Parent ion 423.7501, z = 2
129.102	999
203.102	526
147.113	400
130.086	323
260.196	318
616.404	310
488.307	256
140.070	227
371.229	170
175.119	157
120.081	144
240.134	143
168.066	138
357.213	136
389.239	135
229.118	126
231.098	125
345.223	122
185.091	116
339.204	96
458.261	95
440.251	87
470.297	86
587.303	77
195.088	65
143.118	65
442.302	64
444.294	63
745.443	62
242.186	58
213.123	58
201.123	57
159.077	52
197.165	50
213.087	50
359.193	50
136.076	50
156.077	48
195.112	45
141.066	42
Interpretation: TEKVELK
Est. probability: 99%
Mods: none | Molecular formula: C37H67N9O13 | Calculated mass: 845.4858 Da | Intensity explained: 73% | Cleavages seen: 6 of 6 | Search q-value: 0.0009 | Measured neutral mass: 845.486 Da | Termini: one end was not made by the enzyme | Residues the ladder does not order: none
Marked peaks: y(1)-H2O 129.102 | y(1)-NH3 130.086 | y(1) 147.113 | VE-CO internal 201.123 | a(2) 203.102 | b(2)-H2O 213.087 | VE internal 229.118 | b(2) 231.098 | y(2)-H2O 242.186 | y(2) 260.196 | EKV-H2O internal 339.204 | EKV internal 357.213 | b(3) 359.193 | y(3)-H2O 371.229 | y(3) 389.239 | b(4)-H2O 440.251 | b(4) 458.261 | y(4)-H2O 470.297 | y(4) 488.307 | b(5) 587.303 | y(5) 616.404 | y(6) 745.443

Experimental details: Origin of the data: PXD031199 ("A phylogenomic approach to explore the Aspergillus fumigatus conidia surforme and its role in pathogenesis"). Experimental condition: material: conidial surface peptides (trypsin shaving); medium: potato dextrose agar. Enzyme: trypsin. Acquisition was done on Q Exactive HF.